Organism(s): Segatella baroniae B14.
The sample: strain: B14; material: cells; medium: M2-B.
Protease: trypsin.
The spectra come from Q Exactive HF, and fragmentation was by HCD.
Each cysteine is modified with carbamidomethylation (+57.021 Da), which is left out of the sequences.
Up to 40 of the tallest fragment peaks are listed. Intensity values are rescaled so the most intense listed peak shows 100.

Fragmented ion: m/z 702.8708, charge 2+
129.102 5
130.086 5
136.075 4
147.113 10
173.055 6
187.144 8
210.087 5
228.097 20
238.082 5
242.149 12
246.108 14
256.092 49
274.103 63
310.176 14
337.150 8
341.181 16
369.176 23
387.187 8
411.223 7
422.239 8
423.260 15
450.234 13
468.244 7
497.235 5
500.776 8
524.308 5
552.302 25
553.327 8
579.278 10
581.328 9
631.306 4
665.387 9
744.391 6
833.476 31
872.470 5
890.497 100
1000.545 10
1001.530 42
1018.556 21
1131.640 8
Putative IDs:
- DGTLQGPAIELYK [high, 99%]
Modifications: none | Formula: C63H101N15O21 | Monoisotopic mass: 1403.7296 Da | Precursor error: -1.8 ppm | Protein: 1-(5-phosphoribosyl)-5-[(5-phosphoribosylamino)methylideneamino] imidazole-4-carboxamide isomerase (hisA, D8DY86) | Organism: Segatella baroniae | Observed mass: 1403.727 Da
Peak identities:
129.102 5 y(1)-H2O
130.086 5 y(1)-NH3
136.075 4 imm(Y)
147.113 10 y(1)
173.055 6 b(2)
187.144 8 ?
210.087 5 ?
228.097 20 ?
238.082 5 ?
242.149 12 int. LQ
246.108 14 a(3)
256.092 49 b(3)-H2O
274.103 63 b(3)
310.176 14 y(2)
337.150 8 ?
341.181 16 ?
369.176 23 b(4)-H2O
387.187 8 b(4)
411.223 7 int. PAIE
422.239 8 ?
423.260 15 y(3)
450.234 13 ?
468.244 7 ?
497.235 5 b(5)-H2O
500.776 8 y(9)-H2O++
524.308 5 int. PAIEL
552.302 25 y(4)
553.327 8 ?
579.278 10 ?
581.328 9 ?
631.306 4 ?
665.387 9 y(5)
744.391 6 ?
833.476 31 y(7)
872.470 5 ?
890.497 100 y(8)
1000.545 10 y(9)-H2O
1001.530 42 y(9)-NH3
1018.556 21 y(9)
1131.640 8 y(10)